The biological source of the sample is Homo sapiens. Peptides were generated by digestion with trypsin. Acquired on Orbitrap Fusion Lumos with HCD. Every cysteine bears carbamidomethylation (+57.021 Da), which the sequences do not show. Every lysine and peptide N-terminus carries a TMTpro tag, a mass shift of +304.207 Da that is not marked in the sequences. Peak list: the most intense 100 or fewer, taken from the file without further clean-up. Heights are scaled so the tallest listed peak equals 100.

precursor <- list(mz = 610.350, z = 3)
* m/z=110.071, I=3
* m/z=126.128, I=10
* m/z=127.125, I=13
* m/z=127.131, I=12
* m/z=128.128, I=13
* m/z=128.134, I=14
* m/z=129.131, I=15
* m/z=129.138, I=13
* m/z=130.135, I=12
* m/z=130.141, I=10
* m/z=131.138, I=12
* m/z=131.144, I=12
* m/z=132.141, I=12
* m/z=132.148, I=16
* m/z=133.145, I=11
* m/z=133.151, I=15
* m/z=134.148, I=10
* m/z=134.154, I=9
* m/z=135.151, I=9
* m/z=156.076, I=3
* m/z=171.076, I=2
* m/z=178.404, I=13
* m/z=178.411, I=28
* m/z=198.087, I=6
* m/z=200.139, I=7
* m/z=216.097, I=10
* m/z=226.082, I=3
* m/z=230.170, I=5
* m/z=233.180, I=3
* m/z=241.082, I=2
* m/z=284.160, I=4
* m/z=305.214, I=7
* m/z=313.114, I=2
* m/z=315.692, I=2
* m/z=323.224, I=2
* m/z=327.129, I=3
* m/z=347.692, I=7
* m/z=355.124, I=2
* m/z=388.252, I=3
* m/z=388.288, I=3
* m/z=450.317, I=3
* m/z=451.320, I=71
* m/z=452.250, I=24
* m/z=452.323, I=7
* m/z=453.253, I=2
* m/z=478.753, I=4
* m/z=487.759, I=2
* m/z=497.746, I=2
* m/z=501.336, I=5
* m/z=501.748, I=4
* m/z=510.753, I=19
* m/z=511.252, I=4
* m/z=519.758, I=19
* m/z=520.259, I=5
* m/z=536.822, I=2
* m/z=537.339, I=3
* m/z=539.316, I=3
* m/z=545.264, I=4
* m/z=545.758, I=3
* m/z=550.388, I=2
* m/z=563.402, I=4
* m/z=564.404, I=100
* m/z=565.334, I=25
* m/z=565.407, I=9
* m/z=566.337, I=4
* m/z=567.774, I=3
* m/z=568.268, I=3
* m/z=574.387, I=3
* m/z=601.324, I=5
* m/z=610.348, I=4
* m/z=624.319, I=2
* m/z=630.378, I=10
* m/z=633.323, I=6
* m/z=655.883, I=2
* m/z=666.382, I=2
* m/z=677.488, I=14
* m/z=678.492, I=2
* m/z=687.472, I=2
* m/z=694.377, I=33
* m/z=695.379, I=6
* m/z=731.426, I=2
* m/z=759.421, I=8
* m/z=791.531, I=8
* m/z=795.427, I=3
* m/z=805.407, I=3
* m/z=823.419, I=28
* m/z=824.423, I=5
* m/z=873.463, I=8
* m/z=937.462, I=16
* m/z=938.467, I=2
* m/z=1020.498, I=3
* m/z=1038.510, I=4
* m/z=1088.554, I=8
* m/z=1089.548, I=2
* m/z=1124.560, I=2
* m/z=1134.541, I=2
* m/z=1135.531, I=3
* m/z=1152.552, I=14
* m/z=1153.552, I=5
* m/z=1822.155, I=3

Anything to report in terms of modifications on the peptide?
Yes, the peptide has oxidation on M1.

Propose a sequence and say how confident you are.
M(ox)LEENTNILK
Estimated confidence: confident, 99%

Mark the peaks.
y2 564.404
y1 451.320
b3 694.377
b4 823.419
b2 565.334
b1 452.250
b5 937.462
tag reporter 132.148
tag reporter 133.151
tag reporter 129.131
tag reporter 128.134
b7 1152.552
y3 677.488
tag reporter 127.125
tag reporter 128.128
tag reporter 129.138
tag reporter 131.144
tag reporter 130.135
tag reporter 132.141
tag reporter 131.138
tag reporter 127.131
tag reporter 133.145
tag reporter 130.141
tag reporter 134.148
tag reporter 126.128
internal-NT 216.097
b3-CH4SO 630.378
y2 13C 565.407
tag reporter 135.151
tag reporter 134.154
b4-CH4SO 759.421
b7-CH4SO 1088.554
y4 791.531
b5-CH4SO 873.463
y1 13C 452.323
tag ion 305.214
internal-NT-H2O 198.087
b3 13C 695.379
b2-CH4SO 501.336
b4 13C 824.423
b7 13C 1153.552
b6 1038.510
parent^3 610.348
b2 13C 566.337
a2 537.339
b7-NH3 1135.531
a4 795.427
b6-H2O 1020.498
b4-H2O 805.407
y3 13C 678.492
b5 13C 938.467
b7-CH4SO 13C 1089.548
a3 666.382
b1 13C 453.253
b7-H2O 1134.541
a7 1124.560

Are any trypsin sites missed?
Missed sites: 0.

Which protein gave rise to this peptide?
Tropomodulin-3 (TMOD3, Q9NYL9), residues 308 to 317.

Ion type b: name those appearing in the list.
b1, b2, b3, b4, b5, b6 and b7.

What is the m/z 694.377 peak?
m/z 694.377 is labelled b3, which refers to the first 3 residues (MLE), charge 1+.